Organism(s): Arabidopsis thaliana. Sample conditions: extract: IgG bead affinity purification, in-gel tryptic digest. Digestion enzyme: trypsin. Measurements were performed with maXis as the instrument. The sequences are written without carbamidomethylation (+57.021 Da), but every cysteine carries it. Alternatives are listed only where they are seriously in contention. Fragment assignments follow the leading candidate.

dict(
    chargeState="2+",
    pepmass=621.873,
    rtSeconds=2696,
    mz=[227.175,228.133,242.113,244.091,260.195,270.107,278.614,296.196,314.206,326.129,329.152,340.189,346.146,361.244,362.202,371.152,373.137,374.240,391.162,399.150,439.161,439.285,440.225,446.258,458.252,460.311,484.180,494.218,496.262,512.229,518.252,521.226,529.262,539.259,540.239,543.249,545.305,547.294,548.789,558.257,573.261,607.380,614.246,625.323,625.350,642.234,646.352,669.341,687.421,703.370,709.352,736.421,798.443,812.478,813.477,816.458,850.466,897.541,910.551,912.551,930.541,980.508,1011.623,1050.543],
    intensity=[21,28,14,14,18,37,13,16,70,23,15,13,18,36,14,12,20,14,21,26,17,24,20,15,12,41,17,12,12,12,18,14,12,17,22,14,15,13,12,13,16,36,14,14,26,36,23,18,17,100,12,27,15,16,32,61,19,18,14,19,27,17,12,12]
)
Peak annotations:
m/z 260.195: y2
m/z 296.196: b3-H2O
m/z 314.206: b3
m/z 374.240: y3
m/z 545.305: y5
m/z 646.352: y6
m/z 703.370: y7
m/z 798.443: y8-H2O
m/z 816.458: y8
Candidate: SLLLLGTGNNLK
Confidence: almost certain
Other contenders: n/a
Mods: none
Theoretical neutral mass: 1241.7343 Da
Intensity explained: 24%
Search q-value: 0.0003
Order not fixed by the main ion series: S1-L3, G8-N9, L11-K12